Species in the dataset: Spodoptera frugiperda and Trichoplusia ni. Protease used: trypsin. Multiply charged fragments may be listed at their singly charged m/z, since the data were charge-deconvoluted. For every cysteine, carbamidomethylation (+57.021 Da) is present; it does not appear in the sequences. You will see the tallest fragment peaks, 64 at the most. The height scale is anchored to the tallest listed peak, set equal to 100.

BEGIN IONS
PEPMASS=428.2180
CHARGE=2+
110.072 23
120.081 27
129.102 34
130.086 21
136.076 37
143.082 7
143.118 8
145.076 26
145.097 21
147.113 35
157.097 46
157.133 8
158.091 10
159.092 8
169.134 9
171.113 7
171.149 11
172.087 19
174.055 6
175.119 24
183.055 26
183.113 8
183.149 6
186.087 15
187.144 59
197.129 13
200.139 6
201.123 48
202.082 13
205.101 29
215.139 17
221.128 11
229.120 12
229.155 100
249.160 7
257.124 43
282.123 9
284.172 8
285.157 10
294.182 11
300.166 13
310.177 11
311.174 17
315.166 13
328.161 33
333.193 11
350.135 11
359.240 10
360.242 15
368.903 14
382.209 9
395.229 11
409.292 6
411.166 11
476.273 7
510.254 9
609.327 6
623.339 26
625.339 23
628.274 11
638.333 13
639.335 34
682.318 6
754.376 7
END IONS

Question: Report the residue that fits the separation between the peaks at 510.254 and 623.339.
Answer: The observed gap, 113.085, agrees with the residue mass of leucine or isoleucine (L/I), 113.084.

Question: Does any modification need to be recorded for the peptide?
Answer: None to report.

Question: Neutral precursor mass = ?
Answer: Applying (m/z − 1.00728) × 2 yields 854.421 Da.

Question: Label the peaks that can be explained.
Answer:
y1	147.113
y1-H2O	129.102
a2	205.101
immonium F	120.081
y5	623.339
y1-NH3	130.086
y3	395.229
y2	294.182
y4	510.254
y6	754.376

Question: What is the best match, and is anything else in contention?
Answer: TMIDTFK
Conf.: near certain

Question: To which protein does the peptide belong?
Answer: Calpain-A isoform X1 (LOC118276629, A0A9R0DYT5, Spodoptera frugiperda), residues 940 to 946; number of other genes with the same peptide: 1.

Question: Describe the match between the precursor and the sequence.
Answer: Theoretical m/z = 428.2177, thus error = +0.8 ppm.